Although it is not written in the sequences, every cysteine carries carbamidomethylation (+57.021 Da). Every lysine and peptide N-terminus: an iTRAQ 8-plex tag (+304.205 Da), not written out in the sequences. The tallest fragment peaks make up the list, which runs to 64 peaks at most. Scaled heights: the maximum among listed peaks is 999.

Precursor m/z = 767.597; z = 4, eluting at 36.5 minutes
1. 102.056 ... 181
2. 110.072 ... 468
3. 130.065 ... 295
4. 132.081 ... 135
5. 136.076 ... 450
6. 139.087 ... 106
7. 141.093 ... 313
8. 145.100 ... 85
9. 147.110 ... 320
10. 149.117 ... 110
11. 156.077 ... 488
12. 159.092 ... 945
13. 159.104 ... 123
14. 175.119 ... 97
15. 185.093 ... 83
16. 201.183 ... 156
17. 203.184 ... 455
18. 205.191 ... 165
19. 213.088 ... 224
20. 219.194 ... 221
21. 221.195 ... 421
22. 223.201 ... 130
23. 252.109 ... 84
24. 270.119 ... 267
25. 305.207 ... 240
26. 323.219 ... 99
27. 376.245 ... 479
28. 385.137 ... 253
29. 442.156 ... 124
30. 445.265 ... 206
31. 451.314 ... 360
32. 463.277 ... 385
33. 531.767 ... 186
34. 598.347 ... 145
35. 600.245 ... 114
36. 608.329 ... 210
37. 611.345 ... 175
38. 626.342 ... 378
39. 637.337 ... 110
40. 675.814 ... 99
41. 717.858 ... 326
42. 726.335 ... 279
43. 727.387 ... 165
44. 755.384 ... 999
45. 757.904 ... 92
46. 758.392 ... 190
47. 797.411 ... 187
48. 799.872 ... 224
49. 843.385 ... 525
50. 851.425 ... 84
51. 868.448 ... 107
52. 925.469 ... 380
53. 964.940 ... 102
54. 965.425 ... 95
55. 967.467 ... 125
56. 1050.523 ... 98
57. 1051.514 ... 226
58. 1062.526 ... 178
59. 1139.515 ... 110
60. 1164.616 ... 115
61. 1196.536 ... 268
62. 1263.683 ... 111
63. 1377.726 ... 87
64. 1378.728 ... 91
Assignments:
- imm E, 102.056
- imm H, 110.072
- imm Y, 136.076
- imm W, 159.092
- internal-PD-CO, 185.093
- internal-PD, 213.088
- b1, 376.245
- internal-PDGD, 385.137
- internal-PDGDG, 442.156
- b2-H2O, 445.265
- y1, 451.314
- b2, 463.277
- y7++, 531.767
- a3, 598.347
- b3-H2O, 608.329
- y2, 611.345
- b3, 626.342
- y9++, 675.814
- y10++, 726.335
- a4, 727.387
- b4, 755.384
- y4, 797.411
- y11++, 799.872
- y12++, 843.385
- y5-NH3, 851.425
- y5, 868.448
- y6, 925.469
- y14++, 964.940
- b6, 967.467
- y7, 1062.526
- b8, 1139.515
- b9, 1196.536
Candidate: ASYEPDGDGWSFTCQHGAGECK (99%)
Modified residues: only the fixed ones | Chemical formula: C117[13C]14H191N35[15N]2O44S2 | Calculated monoisotopic mass: 3066.3697 Da | Backbone bonds with an ion: 17 of 21 | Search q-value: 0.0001 | Protein match: Gamma-interferon-inducible lysosomal thiol reductase (GILT, E5L4Q1) | Peptide ends: one end was not made by the enzyme

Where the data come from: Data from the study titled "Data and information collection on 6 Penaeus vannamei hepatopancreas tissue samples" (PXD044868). Sample source (organism): Penaeus vannamei. Conditions of this sample: material: hepatopancreas; treatment: white spot syndrome virus infection; time: 12 h post infection. Peptides were generated by digestion with trypsin. Instrument: Q Exactive HF.